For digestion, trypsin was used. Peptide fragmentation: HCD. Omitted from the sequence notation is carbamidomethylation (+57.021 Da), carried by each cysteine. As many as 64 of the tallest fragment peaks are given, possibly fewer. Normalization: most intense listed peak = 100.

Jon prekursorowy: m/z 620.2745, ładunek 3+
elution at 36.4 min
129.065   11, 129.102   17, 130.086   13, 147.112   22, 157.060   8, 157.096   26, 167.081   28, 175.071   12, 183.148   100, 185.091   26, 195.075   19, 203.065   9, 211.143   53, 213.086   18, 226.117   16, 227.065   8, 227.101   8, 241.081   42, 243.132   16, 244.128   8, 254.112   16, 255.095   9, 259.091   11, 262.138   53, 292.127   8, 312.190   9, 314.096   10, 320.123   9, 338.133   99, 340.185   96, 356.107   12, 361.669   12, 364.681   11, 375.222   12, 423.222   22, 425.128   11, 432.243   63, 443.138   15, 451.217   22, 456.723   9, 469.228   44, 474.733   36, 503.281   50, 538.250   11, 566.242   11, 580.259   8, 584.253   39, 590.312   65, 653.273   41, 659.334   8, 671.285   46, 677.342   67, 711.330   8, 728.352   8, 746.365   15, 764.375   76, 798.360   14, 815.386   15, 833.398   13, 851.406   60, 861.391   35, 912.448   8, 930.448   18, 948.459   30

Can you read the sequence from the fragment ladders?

The precursor m/z of 620.2745 at charge 3+ translates to a neutral mass of 1857.802 Da.

y-ion ladder, read starting at the C-terminus, from H2O plus a proton (19.018):
y1 147.112: +128.094 = K
y2 262.138: +115.026 = D
y3 375.222: +113.084 = L/I
y4 432.243: +57.021 = G
y5 503.281: +71.038 = A
y6 590.312: +87.031 = S
y7 677.342: +87.030 = S
y8 764.375: +87.033 = S
y9 851.406: +87.031 = S
y10 948.459: +97.053 = P
Gap between the last y ion and the whole peptide (MH+): 910.35 = unidentified residues

Beginning at a proton (1.007), read the b ions from the N-terminus:
b(n) 241.081: +240.074 = unidentified residues
b(n) 338.133: +97.052 = P
b(n) 451.217: +113.084 = L/I
b(n) 580.259: +129.042 = E

Joining the ladders at b 580.259 and y 948.459: 331.10 = unidentified residues

That gives {240.074}PLE{331.10}PSSSSAGLDK; these steps do not settle the rest. I and L are not distinguished.

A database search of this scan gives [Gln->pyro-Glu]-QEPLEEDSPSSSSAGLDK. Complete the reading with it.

The gap of 240.074 is [Gln->pyro-Glu]-QE, calculated 240.075.
The gap of 331.10 is EDS, calculated 331.102.
Calculated mass 1857.812 Da; observed 1857.802 Da.

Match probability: 99%
Peak identities: 129.07 int(AG) | 129.10 y1-H2O | 130.09 y1-NH3 | 147.11 y1 | 157.06 int(SS-H2O) | 157.10 int(SP-CO) | 167.08 int(SP-H2O) | 175.07 int(SS) | 183.15 int(PL-CO) | 185.09 int(SP) | 203.07 int(DS) | 211.14 int(PL) | 213.09 a2 | 227.10 int(EP) | 241.08 b2 | 243.13 int(LE) | 244.13 y2-H2O | 259.09 int(EE) | 262.14 y2 | 320.12 b3-H2O | 338.13 b3 | 340.19 int(EPL) | 375.22 y3 | 423.22 a4 | 432.24 y4 | 451.22 b4 | 469.23 int(EPLE) | 474.73 y10²⁺ | 503.28 y5 | 580.26 b5 | 584.25 int(PLEED) | 590.31 y6 | 659.33 y7-H2O | 671.29 int(PLEEDS) | 677.34 y7 | 746.37 y8-H2O | 764.38 y8 | 833.40 y9-H2O | 851.41 y9 | 930.45 y10-H2O | 948.46 y10